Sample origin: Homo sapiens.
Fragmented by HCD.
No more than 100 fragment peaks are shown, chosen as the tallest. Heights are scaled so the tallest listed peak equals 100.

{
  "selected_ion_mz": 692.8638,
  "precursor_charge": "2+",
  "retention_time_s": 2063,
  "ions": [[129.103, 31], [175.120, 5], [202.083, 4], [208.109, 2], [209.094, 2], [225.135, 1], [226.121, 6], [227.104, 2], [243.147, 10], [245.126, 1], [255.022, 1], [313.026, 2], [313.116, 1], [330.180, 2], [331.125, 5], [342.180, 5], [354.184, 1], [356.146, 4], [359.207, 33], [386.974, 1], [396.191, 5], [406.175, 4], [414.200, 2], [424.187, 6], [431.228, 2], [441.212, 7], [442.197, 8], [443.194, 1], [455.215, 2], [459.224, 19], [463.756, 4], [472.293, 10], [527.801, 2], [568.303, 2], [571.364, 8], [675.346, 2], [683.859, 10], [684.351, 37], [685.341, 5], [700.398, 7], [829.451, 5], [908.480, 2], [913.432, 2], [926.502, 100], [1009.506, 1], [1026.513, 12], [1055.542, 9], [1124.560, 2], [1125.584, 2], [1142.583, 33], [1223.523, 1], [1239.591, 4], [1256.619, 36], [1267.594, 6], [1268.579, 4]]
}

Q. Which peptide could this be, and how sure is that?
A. KNSEPEEVIPSR (prob. 99%)

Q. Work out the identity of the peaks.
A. y8 (926.502) | prec-17^2 (684.351) | y11 (1256.619) | y10 (1142.583) | y3 (359.207) | b4 (459.224) | b9 (1026.513) | b2 (243.147) | prec-18^2 (683.859) | y4 (472.293) | y9 (1055.542) | y5 (571.364) | b4-17 (442.197) | y6 (700.398) | b4-18 (441.212) | b2-17 (226.121) | y3-17 (342.180) | y7 (829.451) | int. NSE (331.125) | y1 (175.120) | y11-17 (1239.591) | y8^2 (463.756) | int. NS (202.083) | int. EPE (356.146) | int. PEEV (455.215) | a4 (431.228) | int. EP-18 (209.094) | y10-18 (1124.560) | b3 (330.180) | b8 (913.432) | int. PEEVI (568.303) | int. EP (227.104) | y8-18 (908.480) | int. NSE-18 (313.116) | b2-18 (225.135) | y2-17 (245.126)

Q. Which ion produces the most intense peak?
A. It is y8 at m/z 926.502: the last 8 residues (PEEVIPSR), charge 1+.

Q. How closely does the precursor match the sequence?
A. We calculate m/z 692.8570, so the error is +9.8 ppm.

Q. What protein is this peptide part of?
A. Tyrosine--tRNA ligase, cytoplasmic (YARS1, P54577), residues 356 to 367.